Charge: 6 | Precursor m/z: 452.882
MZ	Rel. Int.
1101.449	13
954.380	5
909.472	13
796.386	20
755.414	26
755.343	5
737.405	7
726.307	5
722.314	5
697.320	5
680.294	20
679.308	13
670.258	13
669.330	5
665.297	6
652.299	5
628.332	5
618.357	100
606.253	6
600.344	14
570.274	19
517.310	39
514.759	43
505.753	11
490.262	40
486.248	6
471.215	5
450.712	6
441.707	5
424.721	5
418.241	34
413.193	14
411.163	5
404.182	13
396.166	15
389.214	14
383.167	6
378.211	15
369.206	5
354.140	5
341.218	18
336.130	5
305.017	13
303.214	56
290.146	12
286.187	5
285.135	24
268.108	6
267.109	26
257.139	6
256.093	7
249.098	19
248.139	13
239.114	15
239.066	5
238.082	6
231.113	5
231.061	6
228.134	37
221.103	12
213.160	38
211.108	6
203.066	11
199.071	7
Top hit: LVQFHFHWGSSDDQGSEHTVDRK
Confidence: highly likely, 90%
PTMs: none | Share of listed intensity explained: 67% | Backbone bonds with an ion: 10 of 22 | Protein: Carbonic anhydrase 2 (CA2, P00921)
Annotation: {"internal-SD": 203.066, "b2": 213.160, "internal-HT-18": 221.103, "internal-VQ": 228.134, "internal-DD": 231.061, "internal-HT": 239.114, "internal-EH-18": 249.098, "internal-FH-28": 257.139, "internal-EH": 267.109, "internal-FH": 285.135, "y2-17": 286.187, "y2": 303.214, "internal-SEH-18": 336.130, "b3": 341.218, "internal-SEH": 354.140, "y6-18^2": 369.206, "y6^2": 378.211, "internal-GSEH": 411.163, "internal-QFH": 413.193, "y3": 418.241, "internal-FHW": 471.215, "y8^2": 486.248, "y9-18^2": 505.753, "y9^2": 514.759, "y4": 517.310, "y10-17^2": 570.274, "y5-18": 600.344, "y5": 618.357, "y6-18": 737.405, "y6": 755.414, "b7": 909.472}

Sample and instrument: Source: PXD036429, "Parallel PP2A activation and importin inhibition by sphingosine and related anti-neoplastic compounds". Taxonomy: Mus musculus. Conditions of this sample: material: recombinant PPP2R1A protein; treatment: 893-diazirine UV crosslinking; dose: 10 µM probe. The protease here was trypsin. The instrument in this experiment was Q Exactive HF; ions were fragmented by HCD.